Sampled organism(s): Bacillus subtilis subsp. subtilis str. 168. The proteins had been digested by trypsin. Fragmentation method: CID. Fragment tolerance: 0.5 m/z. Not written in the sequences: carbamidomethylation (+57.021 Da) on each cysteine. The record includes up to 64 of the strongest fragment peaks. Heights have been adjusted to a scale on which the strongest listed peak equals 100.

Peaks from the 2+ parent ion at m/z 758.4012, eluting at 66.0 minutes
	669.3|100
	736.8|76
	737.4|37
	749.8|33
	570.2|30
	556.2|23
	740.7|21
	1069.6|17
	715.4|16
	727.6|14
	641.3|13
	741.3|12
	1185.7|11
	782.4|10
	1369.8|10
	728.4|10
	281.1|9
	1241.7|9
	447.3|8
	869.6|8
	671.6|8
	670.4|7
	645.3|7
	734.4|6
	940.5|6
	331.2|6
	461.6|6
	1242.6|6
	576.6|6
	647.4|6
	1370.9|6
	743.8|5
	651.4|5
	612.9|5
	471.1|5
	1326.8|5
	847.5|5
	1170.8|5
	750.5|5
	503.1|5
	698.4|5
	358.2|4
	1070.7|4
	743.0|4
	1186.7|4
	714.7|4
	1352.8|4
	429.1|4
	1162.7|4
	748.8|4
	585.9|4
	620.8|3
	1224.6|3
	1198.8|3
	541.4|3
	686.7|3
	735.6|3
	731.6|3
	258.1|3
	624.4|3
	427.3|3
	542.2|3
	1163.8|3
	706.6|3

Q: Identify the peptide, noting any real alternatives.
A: [+43.0058]-MRPLQISAETAQK (85%)

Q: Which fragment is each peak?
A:
y2-NH3+: 258.1
b2+: 331.2
y4+: 447.3
b4+: 541.4
a5+: 641.3
y6+: 647.4
b5-H2O+: 651.4
b5+: 669.3
b5+ M+1: 670.4
y12++: 671.6
y7+: 734.4
precursor-H2O++: 749.8
b6+: 782.4
y8+: 847.5
b7+: 869.6
b8+: 940.5
b9+: 1069.6
b10+: 1170.8
y11+: 1185.7
y11+ M+1: 1186.7
b11-NH3+: 1224.6
b11+: 1241.7
b11+ M+1: 1242.6
b12-NH3+: 1352.8
b12+: 1369.8
b12+ M+1: 1370.9

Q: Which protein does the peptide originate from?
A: Uncharacterized protein YycC (yycC, P37481), residues 1 to 13.

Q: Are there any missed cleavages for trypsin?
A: Missed cleavages: none.